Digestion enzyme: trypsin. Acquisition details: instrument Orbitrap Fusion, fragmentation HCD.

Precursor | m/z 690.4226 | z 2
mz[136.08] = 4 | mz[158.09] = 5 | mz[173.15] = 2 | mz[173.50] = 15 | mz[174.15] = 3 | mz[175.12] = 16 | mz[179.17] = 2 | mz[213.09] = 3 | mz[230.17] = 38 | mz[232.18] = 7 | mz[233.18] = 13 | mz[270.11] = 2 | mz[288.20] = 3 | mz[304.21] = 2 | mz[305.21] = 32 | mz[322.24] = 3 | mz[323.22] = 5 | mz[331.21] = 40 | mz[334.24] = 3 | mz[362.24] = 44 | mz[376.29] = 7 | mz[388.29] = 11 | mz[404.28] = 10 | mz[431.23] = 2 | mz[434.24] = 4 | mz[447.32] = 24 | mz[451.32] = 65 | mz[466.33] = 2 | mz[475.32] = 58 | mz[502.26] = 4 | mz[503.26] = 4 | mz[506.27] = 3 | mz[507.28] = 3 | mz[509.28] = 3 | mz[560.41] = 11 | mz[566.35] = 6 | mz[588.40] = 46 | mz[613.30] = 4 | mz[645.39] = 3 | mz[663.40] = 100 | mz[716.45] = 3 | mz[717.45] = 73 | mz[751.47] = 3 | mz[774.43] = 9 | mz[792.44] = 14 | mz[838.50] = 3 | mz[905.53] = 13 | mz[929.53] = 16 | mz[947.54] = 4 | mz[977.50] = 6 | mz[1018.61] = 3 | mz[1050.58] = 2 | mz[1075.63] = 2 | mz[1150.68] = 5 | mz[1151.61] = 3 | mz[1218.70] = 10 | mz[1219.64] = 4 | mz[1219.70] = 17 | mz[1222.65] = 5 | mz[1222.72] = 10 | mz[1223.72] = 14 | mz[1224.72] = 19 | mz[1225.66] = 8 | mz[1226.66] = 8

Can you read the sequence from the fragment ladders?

A neutral mass of 1378.831 Da follows from the precursor at m/z 690.4226 with charge 2+.

y series (read from the C-terminus; start 19.018, water plus a proton):
y1 451.32: +432.30 = K(+304.21)
y2 566.35: +115.03 = D
y3 663.40: +97.05 = P
y4 792.44: +129.04 = E
y5 905.53: +113.09 = L/I
y6 1018.61: +113.08 = L/I
Remaining mass between the last y ion and MH+: 361.23 = G with the terminal +304.21

b-ion series, N-terminus onward, starting at 1.007 (a proton):
b1 362.24: +361.23 = G with the terminal +304.21
b2 475.32: +113.08 = L/I
b3 588.40: +113.08 = L/I
b4 717.45: +129.05 = E
b6 929.53: +212.08 = a mass that would fit D + P
The gap from the last b ion to the whole peptide (MH+, less water) is 432.30, which corresponds to K(+304.21)

The matched peptide is [TMTpro]-GILEPDK[TMTpro], calculated mass 1378.832 Da. The mass differences alone cannot distinguish L from I.

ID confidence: 0.98
Annotated peaks: y1 +K[TMTpro] (451.32) | y2 +D (566.35) | y3 +P (663.40) | y4 +E (792.44) | y5 +L (905.53) | y6 +I (1018.61) | b1 +[TMTpro]-G (362.24) | b2 +I (475.32) | b3 +L (588.40) | b4 +E (717.45) | b6 +PD (929.53) | y3-H2O (645.39) | y4-H2O (774.43) | a1 (334.24) | a2 (447.32) | a3 (560.41) | int(PD) (213.09) | cleaved tag (305.21)